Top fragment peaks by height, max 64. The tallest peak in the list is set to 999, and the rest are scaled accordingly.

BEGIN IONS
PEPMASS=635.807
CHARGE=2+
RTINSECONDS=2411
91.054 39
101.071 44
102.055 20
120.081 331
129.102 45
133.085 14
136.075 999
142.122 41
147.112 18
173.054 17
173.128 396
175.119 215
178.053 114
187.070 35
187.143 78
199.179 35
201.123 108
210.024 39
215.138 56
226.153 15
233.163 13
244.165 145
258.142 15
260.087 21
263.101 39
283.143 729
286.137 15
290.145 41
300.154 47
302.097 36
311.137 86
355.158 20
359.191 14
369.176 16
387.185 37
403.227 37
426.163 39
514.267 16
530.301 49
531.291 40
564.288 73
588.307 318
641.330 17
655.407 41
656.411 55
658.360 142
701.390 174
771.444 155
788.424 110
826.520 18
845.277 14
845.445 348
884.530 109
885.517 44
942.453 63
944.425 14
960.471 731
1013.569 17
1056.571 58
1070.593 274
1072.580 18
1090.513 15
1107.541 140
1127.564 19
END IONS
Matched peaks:
- 101.071: imm. Q
- 120.081: imm. F
- 136.075: imm. Y
- 173.054: DG internal
- 175.119: y_1
- 260.087: DGS internal
- 263.101: FD internal
- 283.143: a_2
- 290.145: y_2
- 311.137: b_2
- 403.227: y_3
- 426.163: b_3
- 531.291: y_4
- 588.307: y_5
- 701.390: y_6
- 788.424: y_7
- 845.445: y_8
- 942.453: y_9-H2O
- 960.471: y_9
- 1090.513: y_10-NH3
- 1107.541: y_10
Top candidate: YFDGSLGQIDR [very strong]
PTMs: none
Theoretical neutral mass: 1269.5990 Da
Intensity explained: 64%
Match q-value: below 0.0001
Protein match: Ribonucleoside-diphosphate reductase (RAM_14635, A0A9R0U8C9)
Protein positions: 813-823
Organism: Amycolatopsis mediterranei
Probably co-isolated: TVGELIQNQIR, 2+, precursor 635.86. Ions: b_2 201.123, b_3 258.142, b_4 387.185, y_4 530.301, y_5 658.360, y_6 771.444, y_7 884.530, y_8 1013.569, y_9 1070.593

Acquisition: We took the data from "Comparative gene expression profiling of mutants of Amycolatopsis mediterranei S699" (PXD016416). The sample comes from Amycolatopsis mediterranei S699. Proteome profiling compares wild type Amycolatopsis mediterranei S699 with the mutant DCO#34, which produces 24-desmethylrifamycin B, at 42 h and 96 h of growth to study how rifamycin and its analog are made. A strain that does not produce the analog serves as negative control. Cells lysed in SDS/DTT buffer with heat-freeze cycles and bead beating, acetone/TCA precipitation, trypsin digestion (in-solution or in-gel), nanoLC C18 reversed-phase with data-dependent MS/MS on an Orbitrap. Recorded for this sample: material: cells. Protein cleavage by trypsin. The peptides were measured on Q Exactive.